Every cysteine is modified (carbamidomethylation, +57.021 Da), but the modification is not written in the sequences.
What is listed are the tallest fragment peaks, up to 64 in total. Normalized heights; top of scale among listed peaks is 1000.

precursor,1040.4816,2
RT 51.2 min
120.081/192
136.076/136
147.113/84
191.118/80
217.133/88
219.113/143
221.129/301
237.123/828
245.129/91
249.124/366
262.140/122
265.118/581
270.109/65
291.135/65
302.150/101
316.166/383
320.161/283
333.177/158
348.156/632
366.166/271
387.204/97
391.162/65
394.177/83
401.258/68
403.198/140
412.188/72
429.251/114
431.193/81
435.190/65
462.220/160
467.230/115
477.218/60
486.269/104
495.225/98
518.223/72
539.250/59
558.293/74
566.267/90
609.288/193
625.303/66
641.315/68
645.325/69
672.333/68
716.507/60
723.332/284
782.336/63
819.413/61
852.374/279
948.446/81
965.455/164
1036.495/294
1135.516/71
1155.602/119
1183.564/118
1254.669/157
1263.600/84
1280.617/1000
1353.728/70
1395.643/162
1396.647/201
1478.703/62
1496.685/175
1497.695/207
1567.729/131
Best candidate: TYTFATDPFAIENFEADK
Estimated confidence: 0.99
Modified residues: none
Chemical formula: C96H134N20O32
Calculated monoisotopic mass: 2078.9473 Da
Bond coverage: 16 of 17
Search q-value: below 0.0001
Interpreted peaks: imm F at 120.081 | imm Y at 136.076 | y1+ at 147.113 | internal-FA-CO at 191.118 | internal-PF-CO at 217.133 | internal-FA at 219.113 | internal-TF-CO at 221.129 | a2+ at 237.123 | internal-PF at 245.129 | internal-TF at 249.124 | y2+ at 262.140 | b2+ at 265.118 | internal-TFA-H2O at 302.150 | internal-PFA at 316.166 | internal-TFA at 320.161 | y3+ at 333.177 | b3-H2O+ at 348.156 | b3+ at 366.166 | internal-ENF at 391.162 | internal-YTF-H2O at 394.177 | internal-YTF at 412.188 | internal-PFAI at 429.251 | internal-DPFA at 431.193 | internal-FATD at 435.190 | y4+ at 462.220 | b4-H2O+ at 495.225 | internal-PFAIE at 558.293 | b5-H2O+ at 566.267 | y5+ at 609.288 | internal-PFAIEN at 672.333 | y6+ at 723.332 | b7-H2O+ at 782.336 | y7+ at 852.374 | y8+ at 965.455 | y9+ at 1036.495 | y10+ at 1183.564 | y11-NH3+ at 1263.600 | y11+ at 1280.617 | y12+ at 1395.643 | y12+ isotope at 1396.647 | y13+ at 1496.685 | y13+ isotope at 1497.695 | y14+ at 1567.729

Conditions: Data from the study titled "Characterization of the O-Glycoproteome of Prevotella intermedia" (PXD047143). The sample comes from Prevotella intermedia ATCC 25611 = DSM 20706. The sample: strain: ATCC 25611. Enzyme used for proteolysis: trypsin. Source instrument: Orbitrap Fusion Lumos.